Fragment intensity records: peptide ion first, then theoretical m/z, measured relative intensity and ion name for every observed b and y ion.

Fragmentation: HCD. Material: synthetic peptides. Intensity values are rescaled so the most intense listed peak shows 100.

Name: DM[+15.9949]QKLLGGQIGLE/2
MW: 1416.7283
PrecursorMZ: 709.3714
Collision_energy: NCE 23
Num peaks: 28
148.060 28 y1
261.145 26 y2
263.070 8 b2
318.166 32 y3
391.128 7 b3
431.250 33 y4
494.250 31 b9²⁺
519.223 7 b4
550.792 21 b10²⁺
559.309 5 y5
578.340 3 y11²⁺
579.303 100 b11²⁺
616.330 7 y6
632.307 17 b5
635.845 46 b12²⁺
651.858 1 y12²⁺
673.352 31 y7
745.391 51 b6
786.436 12 y8
802.413 13 b7
859.434 5 b8
899.520 5 y9
987.493 28 b9
1027.615 4 y10
1100.577 38 b10
1155.673 4 y11
1157.598 21 b11
1270.682 2 b12

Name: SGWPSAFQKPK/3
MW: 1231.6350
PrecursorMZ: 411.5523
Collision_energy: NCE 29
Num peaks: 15
145.061 15 b2
147.113 6 y1
244.166 32 y2
324.197 3 y5²⁺
331.140 11 b3
359.716 3 y6²⁺
372.261 14 y3
428.193 2 b4
451.758 100 y8²⁺
500.319 13 y4
544.798 3 y9²⁺
647.388 23 y5
718.425 34 y6
805.457 58 y7
902.509 15 y8

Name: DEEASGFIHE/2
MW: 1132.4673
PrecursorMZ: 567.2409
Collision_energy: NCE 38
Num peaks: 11
148.060 2 y1
245.077 58 b2
285.119 100 y2
374.119 13 b3
398.203 15 y3
445.157 1 b4
545.272 4 y4
602.293 9 y5
689.325 10 y6
760.362 7 y7
889.405 3 y8

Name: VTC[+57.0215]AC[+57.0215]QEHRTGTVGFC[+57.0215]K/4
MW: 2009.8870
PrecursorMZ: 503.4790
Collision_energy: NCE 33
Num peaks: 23
147.113 27 y1
201.123 20 b2
307.143 41 y2
454.212 8 y3
511.233 32 y4
513.263 15 y9²⁺
527.242 13 y13³⁺
550.921 21 y14³⁺
581.793 44 y10²⁺
604.264 58 y15³⁺
610.302 9 y5
637.947 31 y16³⁺
646.314 24 y11²⁺
710.344 29 y12²⁺
711.349 11 y6
768.371 6 y7
790.359 79 y13²⁺
825.877 100 y14²⁺
869.419 8 y8
905.893 11 y15²⁺
1025.520 3 y9
1162.579 3 y10
1291.621 2 y11

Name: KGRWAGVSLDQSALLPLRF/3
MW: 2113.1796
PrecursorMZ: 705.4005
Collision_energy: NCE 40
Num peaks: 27
166.086 17 y1
186.124 4 b2
266.666 8 y4²⁺
322.187 9 y2
328.685 6 b6²⁺
342.225 7 b3
378.219 12 b7²⁺
421.735 18 b8²⁺
435.271 8 y3
478.277 8 b9²⁺
532.324 100 y4
535.791 22 b10²⁺
599.341 8 b5
599.820 4 b11²⁺
643.336 5 b12²⁺
645.408 46 y5
656.363 19 b6
678.855 2 b13²⁺
755.431 17 b7
758.492 46 y6
829.529 33 y7
842.463 12 b8
916.561 38 y8
955.547 5 b9
1044.620 12 y9
1070.574 22 b10
1159.647 7 y10